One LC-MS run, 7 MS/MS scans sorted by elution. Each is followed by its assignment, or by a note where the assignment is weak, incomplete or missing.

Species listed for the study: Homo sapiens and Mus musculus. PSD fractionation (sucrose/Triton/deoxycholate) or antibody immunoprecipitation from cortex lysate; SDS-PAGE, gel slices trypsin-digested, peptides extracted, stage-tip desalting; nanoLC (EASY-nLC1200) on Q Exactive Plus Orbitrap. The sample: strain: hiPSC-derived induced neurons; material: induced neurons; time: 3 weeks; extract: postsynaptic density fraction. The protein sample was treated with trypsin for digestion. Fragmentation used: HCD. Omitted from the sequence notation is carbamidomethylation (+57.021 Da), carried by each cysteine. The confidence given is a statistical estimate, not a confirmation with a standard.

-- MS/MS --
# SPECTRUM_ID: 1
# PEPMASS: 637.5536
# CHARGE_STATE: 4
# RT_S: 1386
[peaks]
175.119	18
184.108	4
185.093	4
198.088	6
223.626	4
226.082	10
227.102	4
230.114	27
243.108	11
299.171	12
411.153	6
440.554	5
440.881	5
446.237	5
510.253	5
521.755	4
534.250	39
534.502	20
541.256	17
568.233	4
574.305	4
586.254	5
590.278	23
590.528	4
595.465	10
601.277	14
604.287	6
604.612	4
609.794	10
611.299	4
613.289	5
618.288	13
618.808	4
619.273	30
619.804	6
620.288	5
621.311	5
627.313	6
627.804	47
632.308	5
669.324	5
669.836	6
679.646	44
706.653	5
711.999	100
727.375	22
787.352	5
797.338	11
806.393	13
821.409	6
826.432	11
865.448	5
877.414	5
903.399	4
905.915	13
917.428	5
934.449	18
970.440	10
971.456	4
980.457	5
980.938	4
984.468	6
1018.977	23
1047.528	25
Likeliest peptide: AVQNPPEGTAEDQKGGAAYTDRDR selected as M+1 [good, 85%]
Labelled peaks:
y1	175.119
y3(2+)	223.626
y10(2+)	541.256
y12(2+)	669.324
y16(2+)	877.414
y17(2+)	905.915
y17(3+)	604.287
y18(2+)	970.440
y19(2+)	1018.977
y19(3+)	679.646
y20(3+)	711.999
b3	299.171
b20-H2O(2+)	984.468
int GTA	230.114

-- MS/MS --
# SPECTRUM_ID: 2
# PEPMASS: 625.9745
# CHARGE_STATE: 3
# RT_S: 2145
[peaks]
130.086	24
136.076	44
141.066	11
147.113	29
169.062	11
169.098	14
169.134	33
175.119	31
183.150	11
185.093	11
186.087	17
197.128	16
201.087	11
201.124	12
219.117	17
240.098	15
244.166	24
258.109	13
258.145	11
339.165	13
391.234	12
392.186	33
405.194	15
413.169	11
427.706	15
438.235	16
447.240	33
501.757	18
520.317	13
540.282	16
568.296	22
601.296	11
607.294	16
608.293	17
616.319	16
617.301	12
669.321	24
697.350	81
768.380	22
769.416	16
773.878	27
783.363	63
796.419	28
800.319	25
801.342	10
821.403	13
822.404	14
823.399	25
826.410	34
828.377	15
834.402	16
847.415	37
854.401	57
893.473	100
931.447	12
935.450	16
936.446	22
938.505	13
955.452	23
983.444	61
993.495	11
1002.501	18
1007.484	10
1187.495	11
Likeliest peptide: (+26)-LREDENAEPVGTTYQK [fair, 80%]
Labelled peaks:
y1	147.113
y3	438.235
y6	697.350
y7	796.419
y8	893.473
y8(2+)	447.240
b4	540.282
b5	669.321
b6	783.363
b6(2+)	392.186
b7	854.401
b7(2+)	427.706
b8	983.444
y1-NH3	130.086
y2-NH3	258.145
a7	826.410
a8	955.452
int PV-CO	169.134
int NA	186.087
int PV	197.128
int AE	201.087
imm. Y	136.076

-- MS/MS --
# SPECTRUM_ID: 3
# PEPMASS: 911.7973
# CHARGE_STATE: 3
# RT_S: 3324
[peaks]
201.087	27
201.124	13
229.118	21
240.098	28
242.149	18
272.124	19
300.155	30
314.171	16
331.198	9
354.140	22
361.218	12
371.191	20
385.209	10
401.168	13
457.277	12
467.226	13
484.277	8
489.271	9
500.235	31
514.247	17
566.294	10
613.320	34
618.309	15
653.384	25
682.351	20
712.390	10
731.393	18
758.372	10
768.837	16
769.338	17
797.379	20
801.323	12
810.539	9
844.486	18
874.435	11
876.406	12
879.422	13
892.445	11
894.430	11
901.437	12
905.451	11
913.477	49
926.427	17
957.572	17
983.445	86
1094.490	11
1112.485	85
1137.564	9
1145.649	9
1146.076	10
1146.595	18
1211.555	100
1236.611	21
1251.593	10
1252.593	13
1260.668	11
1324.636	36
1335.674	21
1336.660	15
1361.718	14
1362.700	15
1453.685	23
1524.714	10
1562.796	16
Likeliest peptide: EAIQPKDDKNTMTDSTILLEDVQK selected as M+1 [good, 90%]
Labelled peaks:
y4	489.271
y5	618.309
y6	731.393
y7	844.486
y10	1145.649
y11	1260.668
y12	1361.718
y20(2+)	1146.076
b2	201.087
b3	314.171
y20-NH3(2+)	1137.564
b8-H2O	879.422
prec-H2O(3+)	905.451

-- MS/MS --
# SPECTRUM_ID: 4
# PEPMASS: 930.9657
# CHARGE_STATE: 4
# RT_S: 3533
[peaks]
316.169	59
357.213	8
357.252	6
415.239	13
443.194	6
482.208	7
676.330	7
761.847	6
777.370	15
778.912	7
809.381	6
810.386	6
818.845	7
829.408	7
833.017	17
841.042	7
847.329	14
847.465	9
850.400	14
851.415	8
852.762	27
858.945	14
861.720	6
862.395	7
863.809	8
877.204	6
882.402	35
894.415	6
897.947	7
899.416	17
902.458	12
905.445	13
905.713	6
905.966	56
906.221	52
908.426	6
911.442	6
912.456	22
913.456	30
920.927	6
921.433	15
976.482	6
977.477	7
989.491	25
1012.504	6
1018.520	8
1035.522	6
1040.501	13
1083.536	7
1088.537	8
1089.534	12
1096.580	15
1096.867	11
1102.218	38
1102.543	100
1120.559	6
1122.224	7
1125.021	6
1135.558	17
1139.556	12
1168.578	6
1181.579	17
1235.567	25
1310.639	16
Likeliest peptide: AMIVPSSPSKTPEEVSTPAEEEKLYLQTPTSSER selected as M+2 [good, 90%]
Labelled peaks:
y6	676.330
y7	777.370
y8	905.445
y9	1018.520
y10	1181.579
y17(2+)	989.491
y19(2+)	1083.536
y23(2+)	1310.639
y30(3+)	1102.218
b3	316.169
b4	415.239
b18-NH3(2+)	911.442
y30(3+)+i	1102.543

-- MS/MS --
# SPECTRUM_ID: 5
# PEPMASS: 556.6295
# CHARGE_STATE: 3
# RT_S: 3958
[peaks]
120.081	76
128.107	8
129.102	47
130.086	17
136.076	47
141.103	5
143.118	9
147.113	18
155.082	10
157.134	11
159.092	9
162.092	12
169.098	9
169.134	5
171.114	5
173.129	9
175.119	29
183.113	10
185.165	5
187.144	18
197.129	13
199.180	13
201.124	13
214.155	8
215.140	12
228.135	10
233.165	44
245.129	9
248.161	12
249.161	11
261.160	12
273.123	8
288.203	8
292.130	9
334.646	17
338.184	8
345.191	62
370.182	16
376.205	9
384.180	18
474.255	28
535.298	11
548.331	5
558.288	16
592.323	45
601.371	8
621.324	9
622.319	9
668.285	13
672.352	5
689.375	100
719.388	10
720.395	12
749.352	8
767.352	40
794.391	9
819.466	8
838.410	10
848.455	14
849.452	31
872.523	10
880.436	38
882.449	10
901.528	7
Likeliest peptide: (ac)-LCSAHGVLVPGGFGVR [tentative, 40%]
Labelled peaks:
y1	175.119
y5	535.298
y6	592.323
y7	689.375
y7(2+)	345.191
y9	901.528
b6	668.285
b6(2+)	334.646
b7	767.352
b7(2+)	384.180
b8	880.436
y7-NH3	672.352
b11-H2O(2+)	558.288
a1	128.107
int PG	155.082
int VP-CO	169.134
int VP	197.129
imm. F	120.081

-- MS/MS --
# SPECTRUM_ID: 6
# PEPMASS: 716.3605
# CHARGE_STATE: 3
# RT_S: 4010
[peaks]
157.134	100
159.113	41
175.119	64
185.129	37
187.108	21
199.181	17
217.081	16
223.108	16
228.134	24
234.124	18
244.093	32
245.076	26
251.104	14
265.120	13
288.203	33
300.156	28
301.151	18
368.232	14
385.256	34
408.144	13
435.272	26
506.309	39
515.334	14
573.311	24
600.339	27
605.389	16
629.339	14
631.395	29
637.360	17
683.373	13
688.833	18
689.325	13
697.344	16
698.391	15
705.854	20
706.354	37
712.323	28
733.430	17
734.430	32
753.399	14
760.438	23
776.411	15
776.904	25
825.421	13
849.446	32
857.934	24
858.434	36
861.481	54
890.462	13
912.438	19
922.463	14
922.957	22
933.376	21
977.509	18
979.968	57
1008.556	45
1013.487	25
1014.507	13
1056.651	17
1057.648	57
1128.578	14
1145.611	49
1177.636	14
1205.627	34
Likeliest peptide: no reliable match

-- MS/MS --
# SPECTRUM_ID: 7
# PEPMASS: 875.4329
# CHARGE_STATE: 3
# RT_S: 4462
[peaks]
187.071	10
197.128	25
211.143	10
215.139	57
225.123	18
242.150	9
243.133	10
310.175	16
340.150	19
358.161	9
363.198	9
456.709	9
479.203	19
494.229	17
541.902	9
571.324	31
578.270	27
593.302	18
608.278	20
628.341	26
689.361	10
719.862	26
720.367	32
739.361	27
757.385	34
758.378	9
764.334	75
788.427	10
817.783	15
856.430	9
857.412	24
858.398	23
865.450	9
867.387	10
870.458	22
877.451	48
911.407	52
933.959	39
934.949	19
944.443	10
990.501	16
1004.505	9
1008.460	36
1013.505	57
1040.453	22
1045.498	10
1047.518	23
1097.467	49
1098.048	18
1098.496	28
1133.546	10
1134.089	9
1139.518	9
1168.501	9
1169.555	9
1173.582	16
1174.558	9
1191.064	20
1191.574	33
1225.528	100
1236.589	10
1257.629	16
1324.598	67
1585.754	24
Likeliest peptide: ELDATNISIDKVVGAGEFGEVCSGR selected as M+1 [firm, 99%]
Labelled peaks:
y4	479.203
y5	578.270
y7	764.334
y8	911.407
y9	1040.453
y10	1097.467
y11	1168.501
y12	1225.528
y13	1324.598
y18(2+)	933.959
y19(2+)	990.501
y20(2+)	1047.518
y21(2+)	1098.048
y22(2+)	1133.546
y23(2+)	1191.064
b2	243.133
b3	358.161
b7	757.385
b2-H2O	225.123
b3-H2O	340.150
b7-H2O	739.361
b14-NH3(2+)	719.862
a2	215.139
int DA	187.071
b14-NH3(2+)+i	720.367
y23(2+)+i	1191.574